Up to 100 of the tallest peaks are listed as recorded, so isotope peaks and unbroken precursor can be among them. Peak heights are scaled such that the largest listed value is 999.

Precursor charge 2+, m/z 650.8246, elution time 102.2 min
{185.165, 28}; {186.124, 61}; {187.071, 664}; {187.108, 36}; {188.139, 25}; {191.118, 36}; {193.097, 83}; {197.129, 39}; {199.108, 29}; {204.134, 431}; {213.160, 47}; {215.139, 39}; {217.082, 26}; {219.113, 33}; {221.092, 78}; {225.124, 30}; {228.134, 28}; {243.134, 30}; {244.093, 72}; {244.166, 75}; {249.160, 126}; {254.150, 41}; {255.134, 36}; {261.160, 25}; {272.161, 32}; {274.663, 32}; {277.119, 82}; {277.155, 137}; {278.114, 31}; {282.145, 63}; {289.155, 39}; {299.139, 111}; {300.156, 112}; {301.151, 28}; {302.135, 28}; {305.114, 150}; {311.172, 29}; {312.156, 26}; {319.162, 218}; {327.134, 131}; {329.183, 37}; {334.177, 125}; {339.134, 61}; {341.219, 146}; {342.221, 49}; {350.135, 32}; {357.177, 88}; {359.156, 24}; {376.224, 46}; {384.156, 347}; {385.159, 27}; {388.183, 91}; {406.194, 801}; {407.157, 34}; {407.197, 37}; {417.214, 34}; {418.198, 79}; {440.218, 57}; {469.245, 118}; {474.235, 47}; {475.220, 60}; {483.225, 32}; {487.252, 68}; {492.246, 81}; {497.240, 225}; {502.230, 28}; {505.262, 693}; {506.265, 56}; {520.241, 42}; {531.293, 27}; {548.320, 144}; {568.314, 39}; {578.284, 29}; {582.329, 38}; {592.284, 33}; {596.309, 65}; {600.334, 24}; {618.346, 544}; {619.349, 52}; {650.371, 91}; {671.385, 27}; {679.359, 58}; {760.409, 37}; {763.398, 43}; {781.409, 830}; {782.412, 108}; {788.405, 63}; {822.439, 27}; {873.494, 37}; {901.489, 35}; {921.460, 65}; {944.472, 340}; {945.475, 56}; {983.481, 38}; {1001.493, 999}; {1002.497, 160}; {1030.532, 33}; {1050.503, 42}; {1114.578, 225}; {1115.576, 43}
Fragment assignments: 185.17 is int. IV-CO, 186.12 is y2-H2O, 187.07 is b2, 187.11 is y2-NH3, 193.10 is int. GY-CO, 204.13 is y2, 213.16 is int. IV, 215.14 is int. EL-CO, 221.09 is int. GY, 225.12 is int. EL-H2O, 243.13 is int. EL, 249.16 is int. YI-CO, 272.16 is a3, 277.16 is int. YI, 282.15 is b3-H2O, 299.14 is int. YY-CO, 300.16 is b3, 301.15 is y3-H2O, 302.14 is y3-NH3, 319.16 is y3, 327.13 is int. YY, 329.18 is a4, 334.18 is int. LGY, 357.18 is b4, 359.16 is int. VSDG, 376.22 is int. YIV, 384.16 is int. GYY, 385.16 is int. GYY isotope, 388.18 is y4-H2O, 406.19 is y4, 407.20 is y4 isotope, 440.22 is int. YYI, 487.25 is y5-H2O, 492.25 is y9-H2O++, 497.24 is int. LGYY, 502.23 is b5-H2O, 505.26 is y5, 506.27 is y5 isotope, 520.24 is b5, 600.33 is y6-H2O, 618.35 is y6, 619.35 is y6 isotope, 763.40 is y7-H2O, 781.41 is y7, 782.41 is y7 isotope, 944.47 is y8, 945.48 is y8 isotope, 983.48 is y9-H2O, 1001.49 is y9, 1002.50 is y9 isotope, 1114.58 is y10, 1115.58 is y10 isotope
Call: GELGYYIVSDGK (very high)
Matched intensity: 78% | Bond coverage: 9 of 11 | From protein: NADH-quinone oxidoreductase subunit D (nuoD, Q8KEC0) | Protein positions: 341-352
Further peaks fit a co-eluting peptide: SGYQRPVIEGGQMPIYR [z=3] - 548.32 is y4, 592.28 is b5, 679.36 is y5, 788.41 is b7, 901.49 is b8, 921.46 is y8, 1030.53 is b9, 1050.50 is y9

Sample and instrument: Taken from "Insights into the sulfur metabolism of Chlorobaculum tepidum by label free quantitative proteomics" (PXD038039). Origin (species): Chlorobaculum tepidum TLS. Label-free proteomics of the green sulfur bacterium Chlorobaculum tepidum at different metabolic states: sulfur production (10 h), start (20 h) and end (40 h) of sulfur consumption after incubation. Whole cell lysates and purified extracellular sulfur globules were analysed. Conditions of this sample: material: whole cell lysate; time: 20 hours post incubation. Protein cleavage by trypsin. Fragmented using HCD.